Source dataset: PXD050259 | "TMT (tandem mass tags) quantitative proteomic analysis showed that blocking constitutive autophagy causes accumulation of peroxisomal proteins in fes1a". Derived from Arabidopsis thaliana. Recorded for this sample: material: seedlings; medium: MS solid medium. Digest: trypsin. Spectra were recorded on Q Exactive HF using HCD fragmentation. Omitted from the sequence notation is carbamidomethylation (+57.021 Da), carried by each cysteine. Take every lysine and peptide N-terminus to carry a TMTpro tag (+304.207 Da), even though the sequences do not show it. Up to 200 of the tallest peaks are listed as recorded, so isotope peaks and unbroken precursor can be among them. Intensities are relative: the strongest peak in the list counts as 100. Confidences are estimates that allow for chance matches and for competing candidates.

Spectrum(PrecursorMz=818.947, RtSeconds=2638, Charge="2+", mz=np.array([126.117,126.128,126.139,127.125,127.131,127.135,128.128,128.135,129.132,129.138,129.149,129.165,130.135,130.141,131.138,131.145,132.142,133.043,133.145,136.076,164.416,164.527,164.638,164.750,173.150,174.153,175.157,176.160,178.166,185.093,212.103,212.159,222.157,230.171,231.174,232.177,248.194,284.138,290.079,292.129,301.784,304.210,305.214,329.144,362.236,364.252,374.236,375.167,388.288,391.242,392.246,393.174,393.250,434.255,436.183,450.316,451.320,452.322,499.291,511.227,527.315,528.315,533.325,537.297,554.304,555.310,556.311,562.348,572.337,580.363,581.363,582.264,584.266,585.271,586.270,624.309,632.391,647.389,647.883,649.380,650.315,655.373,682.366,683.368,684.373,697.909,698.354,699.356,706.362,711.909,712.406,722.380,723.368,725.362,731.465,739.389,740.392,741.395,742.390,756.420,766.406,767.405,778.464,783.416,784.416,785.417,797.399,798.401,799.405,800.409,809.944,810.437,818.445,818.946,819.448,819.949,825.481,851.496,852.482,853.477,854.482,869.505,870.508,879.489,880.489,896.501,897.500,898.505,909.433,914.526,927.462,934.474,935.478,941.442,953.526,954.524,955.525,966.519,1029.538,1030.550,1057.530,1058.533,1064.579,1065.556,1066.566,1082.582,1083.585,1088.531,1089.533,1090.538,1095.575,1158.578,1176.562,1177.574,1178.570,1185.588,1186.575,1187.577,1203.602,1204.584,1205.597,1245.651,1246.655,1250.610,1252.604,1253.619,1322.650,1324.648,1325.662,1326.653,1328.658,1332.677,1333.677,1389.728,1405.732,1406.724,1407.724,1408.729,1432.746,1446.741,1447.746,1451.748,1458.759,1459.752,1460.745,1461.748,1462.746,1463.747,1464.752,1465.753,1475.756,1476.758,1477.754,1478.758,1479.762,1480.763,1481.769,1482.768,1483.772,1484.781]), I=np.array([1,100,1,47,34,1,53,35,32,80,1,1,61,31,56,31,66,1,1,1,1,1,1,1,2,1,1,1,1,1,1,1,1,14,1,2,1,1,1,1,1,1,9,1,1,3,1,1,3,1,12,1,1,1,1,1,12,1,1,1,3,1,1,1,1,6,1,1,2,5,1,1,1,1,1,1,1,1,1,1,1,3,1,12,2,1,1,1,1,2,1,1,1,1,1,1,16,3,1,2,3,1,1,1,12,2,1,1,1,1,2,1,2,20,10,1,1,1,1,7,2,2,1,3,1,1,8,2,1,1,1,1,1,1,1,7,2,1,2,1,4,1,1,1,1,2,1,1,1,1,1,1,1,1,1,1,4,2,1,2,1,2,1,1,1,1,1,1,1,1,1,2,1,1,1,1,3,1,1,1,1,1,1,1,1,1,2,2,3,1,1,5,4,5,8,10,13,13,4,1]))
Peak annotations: {"451.320": "y1+", "580.363": "y2+", "740.392": "y3+", "853.477": "y4+", "954.524": "y5+", "1082.582": "y6+", "1245.651": "y7+", "392.246": "b1+", "555.310": "b2+", "683.368": "b3+", "784.416": "b4+", "897.500": "b5+", "1057.530": "b6+", "1186.575": "b7+", "562.348": "y2-H2O+", "722.380": "y3-H2O+", "723.368": "y3-NH3+", "1064.579": "y6-H2O+", "1065.556": "y6-NH3+", "537.297": "b2-H2O+", "766.406": "b4-H2O+", "879.489": "b5-H2O+", "364.252": "a1+", "527.315": "a2+", "655.373": "a3+", "756.420": "a4+", "869.505": "a5+", "1029.538": "a6+", "1158.578": "a7+", "809.944": "precursor-H2O++", "818.946": "precursor++", "290.079": "int(CE)", "292.129": "int(YQ)", "375.167": "int(TLC)", "393.174": "int(YQT)", "133.043": "immonium C(cam)", "136.076": "immonium Y", "305.214": "cleaved tag", "126.117": "reporter", "126.128": "reporter", "127.125": "reporter", "127.131": "reporter", "127.135": "reporter", "128.128": "reporter", "128.135": "reporter", "129.132": "reporter", "129.138": "reporter", "130.135": "reporter", "130.141": "reporter", "131.138": "reporter", "131.145": "reporter", "132.142": "reporter", "133.145": "reporter", "393.250": "b1+ isotope", "452.322": "y1+ isotope", "528.315": "a2+ isotope", "556.311": "b2+ isotope", "581.363": "y2+ isotope", "684.373": "b3+ isotope", "741.395": "y3+ isotope", "767.405": "b4-H2O+ isotope", "785.417": "b4+ isotope", "819.448": "precursor++ isotope", "819.949": "precursor++ 2nd isotope", "854.482": "y4+ isotope", "870.508": "a5+ isotope", "880.489": "b5-H2O+ isotope", "898.505": "b5+ isotope", "955.525": "y5+ isotope", "1030.550": "a6+ isotope", "1058.533": "b6+ isotope", "1066.566": "y6-NH3+ isotope", "1083.585": "y6+ isotope", "1187.577": "b7+ isotope", "1246.655": "y7+ isotope"}
Match: SYQTLCEK
Est. probability: 0.99
Molecular formula: C59[13C]14H119N13[15N]4O22S | Theoretical neutral mass: 1635.8787 Da | Explained intensity: 84% | Order taken from the database: none